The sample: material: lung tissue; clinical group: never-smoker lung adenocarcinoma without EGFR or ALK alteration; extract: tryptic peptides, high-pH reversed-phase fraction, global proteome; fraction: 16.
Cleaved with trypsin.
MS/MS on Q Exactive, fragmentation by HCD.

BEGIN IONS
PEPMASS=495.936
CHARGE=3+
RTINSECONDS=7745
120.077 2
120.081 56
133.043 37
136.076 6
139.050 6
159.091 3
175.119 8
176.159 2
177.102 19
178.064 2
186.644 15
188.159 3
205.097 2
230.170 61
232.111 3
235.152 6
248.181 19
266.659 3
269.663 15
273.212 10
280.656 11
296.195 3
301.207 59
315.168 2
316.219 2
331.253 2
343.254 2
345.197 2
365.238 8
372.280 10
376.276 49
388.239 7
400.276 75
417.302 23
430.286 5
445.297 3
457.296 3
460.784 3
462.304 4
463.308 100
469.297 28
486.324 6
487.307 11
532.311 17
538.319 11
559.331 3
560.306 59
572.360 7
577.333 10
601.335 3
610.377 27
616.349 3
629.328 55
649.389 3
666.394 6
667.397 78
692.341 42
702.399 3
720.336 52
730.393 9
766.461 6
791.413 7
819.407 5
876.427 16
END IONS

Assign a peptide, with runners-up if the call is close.
[TMT6plex]-AVC[Carbamidomethyl]C[Carbamidomethyl]VGFSK[TMT6plex]
Confidence: 0.99
Close rivals: -

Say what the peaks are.
Imm-F at 120.081; Imm-C(cam) at 133.043; int GF-CO at 177.102; int GF at 205.097; tag ion at 230.170; a1 at 273.212; b1 at 301.207; a2 at 372.280; y1 at 376.276; b2 at 400.276; y2-H2O at 445.297; y2 at 463.308; a3 at 532.311; b3 at 560.306; y3 at 610.377; y4-H2O at 649.389; y4 at 667.397; a4 at 692.341; b4 at 720.336; y5 at 766.461; a5 at 791.413; b5 at 819.407; b6 at 876.427